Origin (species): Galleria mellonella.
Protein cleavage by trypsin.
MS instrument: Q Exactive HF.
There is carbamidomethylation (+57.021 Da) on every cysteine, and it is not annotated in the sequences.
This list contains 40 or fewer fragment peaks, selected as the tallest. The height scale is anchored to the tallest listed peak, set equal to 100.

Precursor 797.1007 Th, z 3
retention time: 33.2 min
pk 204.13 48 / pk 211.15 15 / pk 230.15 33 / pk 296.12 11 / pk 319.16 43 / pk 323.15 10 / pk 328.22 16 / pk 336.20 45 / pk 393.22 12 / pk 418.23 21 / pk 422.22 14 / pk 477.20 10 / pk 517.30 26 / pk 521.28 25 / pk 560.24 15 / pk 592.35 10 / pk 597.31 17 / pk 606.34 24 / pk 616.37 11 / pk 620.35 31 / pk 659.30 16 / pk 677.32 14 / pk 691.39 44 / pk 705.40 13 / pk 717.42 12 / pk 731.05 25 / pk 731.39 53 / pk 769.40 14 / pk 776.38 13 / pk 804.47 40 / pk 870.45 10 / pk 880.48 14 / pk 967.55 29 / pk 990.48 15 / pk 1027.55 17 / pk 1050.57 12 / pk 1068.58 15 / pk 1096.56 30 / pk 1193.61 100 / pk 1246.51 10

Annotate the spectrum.
y2 +GK (204.13); y3 +N[Deamidated] (319.16); y4 +V (418.23); y5 +V (517.30); y6 +V (616.37); y7 +T (717.42); y8 +Y (880.48); y10 +SE (1096.56); y11 +P (1193.61); y11²⁺ (597.31); y19²⁺ (1027.55); y20³⁺ +H (731.05); b3 +VVH (336.20); b4 +G (393.22); b5 +Q (521.28); b6 +V (620.35); b7 +A (691.39); b8 +L (804.47); b9 +Y (967.55); b10 +T (1068.58); b10-H2O (1050.57); a6 (592.35); int TK (230.15); int HGQ (323.15); int VHGQ (422.22); int PSEY (477.20); int PSEYTV (677.32); y20³⁺ 13C (731.39)

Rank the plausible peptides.
1. VVHGQVALYTKPSEYTVVVN[Deamidated]GK | high